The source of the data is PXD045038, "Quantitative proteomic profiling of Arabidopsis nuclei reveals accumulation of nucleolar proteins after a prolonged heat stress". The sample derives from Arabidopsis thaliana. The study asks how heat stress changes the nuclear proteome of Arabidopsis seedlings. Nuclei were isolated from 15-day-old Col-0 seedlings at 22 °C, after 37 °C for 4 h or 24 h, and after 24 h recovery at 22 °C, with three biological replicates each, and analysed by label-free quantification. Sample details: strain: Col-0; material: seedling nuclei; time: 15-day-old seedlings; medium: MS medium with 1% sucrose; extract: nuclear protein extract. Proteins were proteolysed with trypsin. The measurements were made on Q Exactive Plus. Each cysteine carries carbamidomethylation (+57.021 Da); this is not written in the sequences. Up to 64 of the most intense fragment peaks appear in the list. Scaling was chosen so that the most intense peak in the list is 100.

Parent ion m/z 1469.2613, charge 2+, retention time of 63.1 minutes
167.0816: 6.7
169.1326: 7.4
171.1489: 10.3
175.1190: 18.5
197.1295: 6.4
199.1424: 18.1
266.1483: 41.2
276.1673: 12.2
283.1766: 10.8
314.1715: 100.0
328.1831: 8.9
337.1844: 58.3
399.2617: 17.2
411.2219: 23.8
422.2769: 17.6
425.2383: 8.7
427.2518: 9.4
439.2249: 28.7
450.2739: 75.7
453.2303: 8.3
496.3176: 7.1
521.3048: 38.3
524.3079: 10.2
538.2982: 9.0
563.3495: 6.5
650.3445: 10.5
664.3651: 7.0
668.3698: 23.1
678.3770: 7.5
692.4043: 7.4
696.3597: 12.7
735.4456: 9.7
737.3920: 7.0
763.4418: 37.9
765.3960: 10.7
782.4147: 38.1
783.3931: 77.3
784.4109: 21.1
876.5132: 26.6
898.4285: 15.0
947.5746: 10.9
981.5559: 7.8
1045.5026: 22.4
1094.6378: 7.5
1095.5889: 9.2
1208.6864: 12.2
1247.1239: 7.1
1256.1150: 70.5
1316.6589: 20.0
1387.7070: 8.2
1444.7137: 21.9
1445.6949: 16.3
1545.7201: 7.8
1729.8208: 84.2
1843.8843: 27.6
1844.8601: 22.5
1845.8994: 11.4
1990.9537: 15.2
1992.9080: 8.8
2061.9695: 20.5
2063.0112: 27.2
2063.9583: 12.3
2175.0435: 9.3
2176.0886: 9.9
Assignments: {"y1 +R": 175.1190, "y2 +T": 276.1673, "y3 +Y": 439.2249, "y4 +V": 538.2982, "y6 +GT": 696.3597, "y7 +S": 783.3931, "y8 +D": 898.4285, "y9 +F": 1045.5026, "y12 +GTI": 1316.6589, "y13 +A": 1387.7070, "y14 +G": 1444.7137, "y17 +PST": 1729.8208, "y18 +N": 1843.8843, "y19 +F": 1990.9537, "y20 +A": 2061.9695, "y21 +I": 2175.0435, "y25(2+)": 1256.1150, "b2 +VV": 199.1424, "b3 +D": 314.1715, "b4 +L": 427.2518, "b5 +P": 524.3079, "b7 +PA": 692.4043, "b8 +A": 763.4418, "b9 +I": 876.5132, "b10 +A": 947.5746, "b11 +F": 1094.6378, "b12 +N": 1208.6864, "y7-H2O": 765.3960, "y25-H2O(2+)": 1247.1239, "a2": 171.1489, "a4": 399.2617, "a8": 735.4456, "internal-PPA": 266.1483, "internal-PPAA": 337.1844, "internal-VDLP": 425.2383, "internal-PPAAI": 450.2739, "internal-PPAAIA": 521.3048}
ID: VVDLPPAAIAFNPSTGAGTIFDSGTVYTR
Assignment confidence: 0.99
Modified residues: none | Calculated mass: 2936.4920 Da | Precursor error: +5.5 ppm | Share of listed intensity explained: 74% | Backbone bonds with an ion: 21 of 28 | Neutral mass: 2936.508 Da